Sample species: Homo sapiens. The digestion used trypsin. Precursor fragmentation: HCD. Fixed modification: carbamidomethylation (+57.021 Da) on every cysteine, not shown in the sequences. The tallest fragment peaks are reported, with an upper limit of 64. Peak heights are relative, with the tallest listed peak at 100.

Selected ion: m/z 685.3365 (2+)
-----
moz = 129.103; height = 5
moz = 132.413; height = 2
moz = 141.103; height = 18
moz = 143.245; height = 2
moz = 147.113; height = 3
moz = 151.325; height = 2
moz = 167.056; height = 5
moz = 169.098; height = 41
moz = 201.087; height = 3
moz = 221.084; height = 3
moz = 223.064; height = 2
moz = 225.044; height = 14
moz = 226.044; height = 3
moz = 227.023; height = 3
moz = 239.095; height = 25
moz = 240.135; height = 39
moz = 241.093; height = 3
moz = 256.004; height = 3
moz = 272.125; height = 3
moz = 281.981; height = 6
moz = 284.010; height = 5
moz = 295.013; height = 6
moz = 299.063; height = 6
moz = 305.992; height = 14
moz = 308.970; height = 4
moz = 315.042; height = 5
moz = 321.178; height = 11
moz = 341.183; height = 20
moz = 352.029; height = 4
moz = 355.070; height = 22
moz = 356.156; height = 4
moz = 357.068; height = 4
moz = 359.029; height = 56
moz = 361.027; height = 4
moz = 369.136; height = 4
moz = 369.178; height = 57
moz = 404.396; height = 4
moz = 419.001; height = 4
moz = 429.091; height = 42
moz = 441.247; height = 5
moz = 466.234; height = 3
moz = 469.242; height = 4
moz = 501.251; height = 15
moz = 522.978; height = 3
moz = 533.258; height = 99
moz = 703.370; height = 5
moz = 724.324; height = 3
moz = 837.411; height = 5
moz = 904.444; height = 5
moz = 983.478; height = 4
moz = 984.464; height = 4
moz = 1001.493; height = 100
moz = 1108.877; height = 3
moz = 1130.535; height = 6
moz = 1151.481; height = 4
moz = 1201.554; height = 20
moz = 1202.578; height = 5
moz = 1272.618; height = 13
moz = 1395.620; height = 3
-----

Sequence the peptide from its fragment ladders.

Precursor record: m/z 685.3365 | charge 2+ | neutral mass 1368.658 Da.

y series, read from the C-terminus, starting from water plus a proton (19.018):
y1 147.113: +128.095 = K
y3 321.178: +174.065 = a mass that would fit S + S
y5 533.258: +212.080 = possibly D + P
y7 703.370: +170.112 = possibly A + V, or G + L/I
y9 904.444: +201.074 = possibly N + S
y10 1001.493: +97.049 = P
y11 1130.535: +129.042 = E
y13 1272.618: +142.083 = a mass that would fit A + A
Subtracting the last y ion from MH+: 97.05 = P

Here is the b series, read from the N-terminus and starting from a proton (1.007):
b2 169.098: +168.091 = possibly A + P
b3 240.135: +71.037 = A
b4 369.178: +129.043 = E
b5 466.234: +97.056 = P
b ion 724.324: +258.090 = a mass that would fit E + E
b ion 837.411: +113.087 = L/I

Given the precursor mass, the b ion at 169.098 and the y ion at 1272.618 break bonds that are 71.04 apart: A
Given the precursor mass, the b ion at 724.324 and the y ion at 703.370 break bonds that are 57.02 apart: G

From these steps alone: PAAEP[201.074]GL[212.080][174.065]K. Any L could be I.

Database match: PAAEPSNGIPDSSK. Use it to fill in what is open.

The gap of 201.074 is SN, calculated 201.075.
The gap of 212.080 is PD, calculated 212.080.
The gap of 174.065 is SS, calculated 174.064.
Whole peptide: calculated 1368.652 Da, measured 1368.658.

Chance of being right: 0.99
Assigned peaks: 129.103 y1-18 | 141.103 a2 | 147.113 y1 | 169.098 b2 | 201.087 int. AE | 240.135 b3 | 272.125 int. AAE | 321.178 y3 | 341.183 a4 | 356.156 int. PSNG | 369.178 b4 | 466.234 b5 | 469.242 int. PSNGI | 501.251 y10^2 | 533.258 y5 | 703.370 y7 | 724.324 b8 | 837.411 b9 | 904.444 y9 | 983.478 y10-18 | 984.464 y10-17 | 1001.493 y10 | 1130.535 y11 | 1272.618 y13